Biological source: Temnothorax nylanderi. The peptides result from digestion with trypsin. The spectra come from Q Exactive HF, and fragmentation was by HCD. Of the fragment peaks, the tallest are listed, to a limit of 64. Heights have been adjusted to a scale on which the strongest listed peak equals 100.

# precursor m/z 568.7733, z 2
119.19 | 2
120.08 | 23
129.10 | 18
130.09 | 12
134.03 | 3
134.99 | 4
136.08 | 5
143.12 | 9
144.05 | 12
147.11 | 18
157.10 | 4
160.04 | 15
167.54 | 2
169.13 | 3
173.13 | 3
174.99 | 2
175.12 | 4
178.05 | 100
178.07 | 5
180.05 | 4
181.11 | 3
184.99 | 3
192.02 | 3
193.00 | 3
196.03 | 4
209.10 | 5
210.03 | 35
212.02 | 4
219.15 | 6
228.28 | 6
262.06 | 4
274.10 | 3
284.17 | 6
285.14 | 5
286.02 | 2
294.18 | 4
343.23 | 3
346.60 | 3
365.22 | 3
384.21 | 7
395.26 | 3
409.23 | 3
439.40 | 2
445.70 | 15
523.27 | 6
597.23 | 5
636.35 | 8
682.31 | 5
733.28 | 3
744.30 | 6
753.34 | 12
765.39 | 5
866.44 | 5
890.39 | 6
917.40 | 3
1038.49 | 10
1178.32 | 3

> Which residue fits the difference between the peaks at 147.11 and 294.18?
It works out to 147.07, which fits phenylalanine (F) (residue mass 147.07).

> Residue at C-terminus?
Lysine, symbol K.

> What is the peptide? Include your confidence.
  VFHADSDAFK [0.99]

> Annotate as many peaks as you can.
imm(F) at 120.08; y1-H2O at 129.10; y1 at 147.11; y8++ at 445.70; y7 at 753.34; y1-NH3 at 130.09; b3 at 384.21; y8 at 890.39; a2 at 219.15; y6 at 682.31; y2 at 294.18; internal ADS at 274.10; y3 at 365.22

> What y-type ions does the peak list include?
y1, y2, y3, y6, y7 and y8.

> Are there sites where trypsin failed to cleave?
Missed sites: 0.

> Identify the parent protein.
Electron transfer flavoprotein subunit alpha (LOC112460816, A0A6J1QLP1, Temnothorax curvispinosus), residues 78 to 87; the same sequence is also encoded elsewhere (other genes: 1).